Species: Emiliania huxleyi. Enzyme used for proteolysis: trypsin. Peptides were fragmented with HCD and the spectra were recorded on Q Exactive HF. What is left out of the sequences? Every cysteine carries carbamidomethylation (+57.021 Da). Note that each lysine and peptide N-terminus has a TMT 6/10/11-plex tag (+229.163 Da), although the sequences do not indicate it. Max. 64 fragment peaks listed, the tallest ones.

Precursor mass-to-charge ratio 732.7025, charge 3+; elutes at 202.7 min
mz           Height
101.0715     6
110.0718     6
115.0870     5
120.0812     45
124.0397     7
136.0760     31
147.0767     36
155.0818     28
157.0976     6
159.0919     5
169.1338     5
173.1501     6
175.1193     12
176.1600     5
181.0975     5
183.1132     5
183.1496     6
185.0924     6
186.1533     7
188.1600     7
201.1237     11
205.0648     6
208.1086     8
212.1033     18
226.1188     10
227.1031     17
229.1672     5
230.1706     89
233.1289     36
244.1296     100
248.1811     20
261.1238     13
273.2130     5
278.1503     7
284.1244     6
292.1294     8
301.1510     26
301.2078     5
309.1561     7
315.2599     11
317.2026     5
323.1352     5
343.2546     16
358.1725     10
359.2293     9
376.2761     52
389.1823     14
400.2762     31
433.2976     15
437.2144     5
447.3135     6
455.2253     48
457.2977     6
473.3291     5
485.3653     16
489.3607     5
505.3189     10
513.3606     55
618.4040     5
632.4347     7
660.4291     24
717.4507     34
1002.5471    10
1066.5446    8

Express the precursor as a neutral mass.
Evaluating 3 × (m/z − 1.00728) gives 2195.086 Da.

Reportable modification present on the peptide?
Affirmative: oxidation on M6.

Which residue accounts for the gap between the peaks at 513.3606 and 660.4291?
The peaks are 147.0685 apart, matching phenylalanine (F) with residue mass 147.0684.

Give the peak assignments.
147.0767 -> y1, 244.1296 -> y2, 301.1510 -> y3, 358.1725 -> y4, 455.2253 -> y5, 343.2546 -> b1, 400.2762 -> b2, 513.3606 -> b3, 660.4291 -> b4, 717.4507 -> b5, 1066.5446 -> b8, 226.1188 -> y2-H2O, 227.1031 -> y2-NH3, 284.1244 -> y3-NH3, 1002.5471 -> b8-CH4SO, 315.2599 -> a1, 485.3653 -> a3, 632.4347 -> a4, 155.0818 -> int PG, 157.0976 -> int SP-CO, 183.1132 -> int IS-H2O, 185.0924 -> int SP, 201.1237 -> int IS, 205.0648 -> int GM[+15.9949], 212.1033 -> int PGG, 233.1289 -> int PY-CO, 261.1238 -> int PY, 292.1294 -> int YQ, 309.1561 -> int PGGP, 389.1823 -> int PYQ, 101.0715 -> immonium Q, 120.0812 -> immonium F, 136.0760 -> immonium Y, 230.1706 -> whole tag

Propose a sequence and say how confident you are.
IGIFGM[+15.9949]SDISSPYQPGGPQ, 99%

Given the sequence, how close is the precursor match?
A theoretical m/z of 732.6997 puts the error at +3.9 ppm.

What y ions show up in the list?
y1, y2, y3, y4 and y5.

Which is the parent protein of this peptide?
Uncharacterized protein (EMIHUDRAFT_437557, R1DS80), residues 64 to 82.

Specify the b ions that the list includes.
b1, b2, b3, b4, b5 and b8.